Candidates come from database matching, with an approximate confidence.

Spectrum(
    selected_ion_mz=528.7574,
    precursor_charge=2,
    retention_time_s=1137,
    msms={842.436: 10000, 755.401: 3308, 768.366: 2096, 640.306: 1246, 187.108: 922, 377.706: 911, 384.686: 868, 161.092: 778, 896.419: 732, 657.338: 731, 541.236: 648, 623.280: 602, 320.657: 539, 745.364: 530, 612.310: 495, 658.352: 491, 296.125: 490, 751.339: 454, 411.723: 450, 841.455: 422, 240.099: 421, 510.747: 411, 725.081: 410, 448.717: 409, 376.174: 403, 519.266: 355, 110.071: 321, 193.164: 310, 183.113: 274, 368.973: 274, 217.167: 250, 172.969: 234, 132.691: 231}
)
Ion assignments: 161.092 is y2, 541.236 is b5, 640.306 is b6, 768.366 is b7, 896.419 is b8, 623.280 is b6-NH3, 751.339 is b7-NH3, 612.310 is a6
Call: SPNQNVQQAA
P(correct): 90%
Lower-ranked matches: none found
Precursor error: +0.6 ppm | Intensity explained: 23% | Organism: Homo sapiens | Precursor neutral mass: 1055.500 Da

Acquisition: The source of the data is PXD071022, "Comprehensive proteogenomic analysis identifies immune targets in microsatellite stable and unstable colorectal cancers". The biological material was derived from Homo sapiens. Recorded for this sample: material: primary tumor tissue (colon); clinical group: colorectal adenocarcinoma; extract: HLA class I peptides (W6/32 immunoprecipitation). The samples were not digested with a protease. Mass spectrometer: Orbitrap Ascend.